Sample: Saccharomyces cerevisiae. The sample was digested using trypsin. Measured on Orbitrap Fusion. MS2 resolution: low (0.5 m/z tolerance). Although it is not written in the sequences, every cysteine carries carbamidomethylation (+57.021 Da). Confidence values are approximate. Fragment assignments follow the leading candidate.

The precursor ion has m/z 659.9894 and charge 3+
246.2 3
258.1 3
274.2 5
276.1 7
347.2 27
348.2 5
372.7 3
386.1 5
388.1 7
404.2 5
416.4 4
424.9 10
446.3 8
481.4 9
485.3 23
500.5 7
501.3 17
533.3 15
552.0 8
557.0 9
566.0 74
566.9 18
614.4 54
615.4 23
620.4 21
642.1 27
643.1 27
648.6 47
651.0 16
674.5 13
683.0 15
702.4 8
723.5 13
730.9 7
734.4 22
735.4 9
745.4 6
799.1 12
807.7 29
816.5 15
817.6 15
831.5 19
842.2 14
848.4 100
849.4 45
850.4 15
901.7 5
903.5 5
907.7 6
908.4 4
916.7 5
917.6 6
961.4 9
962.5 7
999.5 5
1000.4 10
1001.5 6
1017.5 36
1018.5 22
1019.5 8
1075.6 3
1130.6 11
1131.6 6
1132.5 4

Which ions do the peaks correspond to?
y2 +EK: 276.1
y3 +A: 347.2
y4 +V: 446.3
y5 +S: 533.3
y6 +S: 620.4
y7 +N: 734.4
y8 +N: 848.4
y8^2: 424.9
y9 +I: 961.4
y9^2: 481.4
y10 +N: 1075.6
y13^2 +SDS: 683.0
b2 +CL: 274.2
b3 +N: 388.1
b4 +L: 501.3
b5 +I: 614.4
b8 +SDS: 903.5
b9 +N: 1017.5
b10 +I: 1130.6
b10^2: 566.0
b13^2 +NNS: 723.5
b17^2: 916.7
y2-H2O: 258.1
y8-NH3: 831.5
b9-H2O: 999.5
b9-NH3: 1000.4
b10-H2O^2: 557.0
a2: 246.2
b7 or b15^2: 816.5
b5 M+1: 615.4
y7 M+1: 735.4
y8 M+1: 849.4
y9 M+1: 962.5
b9-NH3 M+1: 1001.5
b9 M+1: 1018.5
b10 M+1: 1131.6

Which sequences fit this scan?
CLNLISDSNINNSSVAEK (99%)

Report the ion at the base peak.
That's y8 at m/z 848.4, in other words the last 8 residues (NNSSVAEK), charge 1+.

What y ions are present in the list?
y2, y3, y4, y5, y6, y7, y8, y9, y10 and y13.

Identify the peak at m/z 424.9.
m/z: 424.9 | Ion: y8^2 | Description: the last 8 residues (NNSSVAEK), charge 2+

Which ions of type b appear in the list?
b2, b3, b4, b5, b8, b9, b10, b13 and b17.